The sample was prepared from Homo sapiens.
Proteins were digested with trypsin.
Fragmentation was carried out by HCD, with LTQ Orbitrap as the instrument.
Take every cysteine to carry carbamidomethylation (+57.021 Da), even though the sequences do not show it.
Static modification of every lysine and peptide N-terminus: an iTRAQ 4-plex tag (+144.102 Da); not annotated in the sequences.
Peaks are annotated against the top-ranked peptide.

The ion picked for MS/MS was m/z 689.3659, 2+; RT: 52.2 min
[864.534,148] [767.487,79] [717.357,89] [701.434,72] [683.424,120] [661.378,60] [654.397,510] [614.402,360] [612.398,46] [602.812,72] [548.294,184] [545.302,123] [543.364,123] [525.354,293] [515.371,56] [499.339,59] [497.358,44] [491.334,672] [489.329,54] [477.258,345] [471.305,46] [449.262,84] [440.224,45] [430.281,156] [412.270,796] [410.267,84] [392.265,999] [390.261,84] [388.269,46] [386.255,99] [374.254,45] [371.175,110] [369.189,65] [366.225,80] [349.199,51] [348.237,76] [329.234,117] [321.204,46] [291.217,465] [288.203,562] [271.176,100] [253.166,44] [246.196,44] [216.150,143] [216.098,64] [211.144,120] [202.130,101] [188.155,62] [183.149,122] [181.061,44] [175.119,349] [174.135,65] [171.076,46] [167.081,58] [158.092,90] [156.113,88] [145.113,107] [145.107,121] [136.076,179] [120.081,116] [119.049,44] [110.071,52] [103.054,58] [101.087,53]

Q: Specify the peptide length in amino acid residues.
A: 12 residues long.

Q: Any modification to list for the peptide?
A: No.

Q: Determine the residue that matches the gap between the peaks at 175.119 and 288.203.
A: Taking the difference yields 113.084, in agreement with leucine or isoleucine (L/I), residue mass 113.084.

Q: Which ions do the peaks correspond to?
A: 175.119 is y1 +R | 288.203 is y2 +I | 545.302 is y5 +AAD | 717.357 is y7 +GD | 202.130 is b1 +G | 349.199 is b2 +F | 477.258 is b3 +Q | 548.294 is b4 +A | 661.378 is b5 +L | 158.092 is y1-NH3 | 271.176 is y2-NH3 | 174.135 is a1 | 321.204 is a2 | 449.262 is a3 | 120.081 is imm F | 145.107 is tag ion

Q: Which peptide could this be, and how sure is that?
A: GFQALGDAADIR [99%]

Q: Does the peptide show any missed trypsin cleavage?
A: Missed cleavages: none.

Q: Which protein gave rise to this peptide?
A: Metalloproteinase inhibitor 1 (TIMP1, P01033), residues 71 to 82.